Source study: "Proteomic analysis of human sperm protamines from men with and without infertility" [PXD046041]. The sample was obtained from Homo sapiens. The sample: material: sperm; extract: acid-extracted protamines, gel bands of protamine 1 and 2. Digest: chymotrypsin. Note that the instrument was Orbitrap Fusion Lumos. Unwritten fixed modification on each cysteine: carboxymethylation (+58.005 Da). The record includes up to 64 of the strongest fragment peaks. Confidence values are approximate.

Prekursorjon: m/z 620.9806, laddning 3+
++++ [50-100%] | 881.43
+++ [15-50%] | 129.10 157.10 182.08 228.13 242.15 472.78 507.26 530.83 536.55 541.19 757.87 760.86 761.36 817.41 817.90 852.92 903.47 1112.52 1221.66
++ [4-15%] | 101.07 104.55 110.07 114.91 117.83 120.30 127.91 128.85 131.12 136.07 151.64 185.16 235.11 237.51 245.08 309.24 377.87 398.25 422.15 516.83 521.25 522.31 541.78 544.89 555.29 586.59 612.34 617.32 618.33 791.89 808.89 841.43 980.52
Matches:
1) VGALSQLRTEHKPCTY, probability 90%
Modifications: only the fixed ones | Calculated mass: 1859.9200 Da | Precursor error: -0.0 ppm | Bonds covered: 6 of 15 | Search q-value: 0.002 | Precursor neutral mass: 1859.920 Da
Ion assignments:
  101.07 Q immonium
  110.07 H immonium
  129.10 a2
  136.07 Y immonium
  157.10 b2
  182.08 y1
  228.13 b3
  242.15 int GAL
  398.25 int QLR
  541.19 y4
  760.86 y12^2+
  761.36 y12^2+ M+1
  808.89 y13-17^2+
  852.92 y14^2+
  881.43 y15^2+